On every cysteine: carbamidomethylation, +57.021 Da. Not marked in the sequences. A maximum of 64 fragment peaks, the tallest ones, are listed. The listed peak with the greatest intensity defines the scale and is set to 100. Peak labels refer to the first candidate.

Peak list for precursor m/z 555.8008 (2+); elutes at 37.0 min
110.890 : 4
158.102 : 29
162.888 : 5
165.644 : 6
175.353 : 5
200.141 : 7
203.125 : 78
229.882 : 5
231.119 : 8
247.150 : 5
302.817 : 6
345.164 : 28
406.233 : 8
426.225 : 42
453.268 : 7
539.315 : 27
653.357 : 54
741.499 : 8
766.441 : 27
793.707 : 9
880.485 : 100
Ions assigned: 426.225: y3; 539.315: y4; 653.357: y5; 766.441: y6; 880.485: y7; 231.119: b2; 345.164: b3; 203.125: a2
Best hit: MVNLNIHNR
Probability correct: 0.99
PTMs: none
Calculated monoisotopic mass: 1109.5764 Da
Precursor mass error: +9.6 ppm
Explained intensity: 77%
Protein match: Interleukin-17A (IL17A, Q16552)
Species: Homo sapiens
Neutral mass: 1109.587 Da

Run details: The biological material was derived from Homo sapiens. The spectra were recorded with HCD fragmentation.